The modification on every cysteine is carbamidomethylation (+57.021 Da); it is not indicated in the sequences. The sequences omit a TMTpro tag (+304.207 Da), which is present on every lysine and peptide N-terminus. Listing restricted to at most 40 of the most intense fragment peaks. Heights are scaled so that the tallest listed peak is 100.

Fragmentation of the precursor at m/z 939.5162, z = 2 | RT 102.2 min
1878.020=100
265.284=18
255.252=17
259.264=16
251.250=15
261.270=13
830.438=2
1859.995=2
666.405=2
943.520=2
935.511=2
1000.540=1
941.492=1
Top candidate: AFSGYLGPDQSK
P(correct): 90%
Elemental formula: C73[13C]14H134N16[15N]4O25 | Theoretical neutral mass: 1877.0180 Da | Error: -0.1 ppm | Intensity explained: 57% | Bond coverage: 4 of 11 | Neutral mass: 1877.018 Da | Order taken from the database: A1-Y5, P8-D9, Q10-K12
Annotated peaks:
y3 +QSK 666.41
y6 +GPD 935.51
b5 830.44
b6 +L 943.52
b7 +G 1000.54
parent 1878.02

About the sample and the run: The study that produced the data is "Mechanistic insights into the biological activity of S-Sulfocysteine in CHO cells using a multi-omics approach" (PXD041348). The specimen is from Cricetulus griseus. Digestion protease: trypsin. Spectrometer: timsTOF Pro.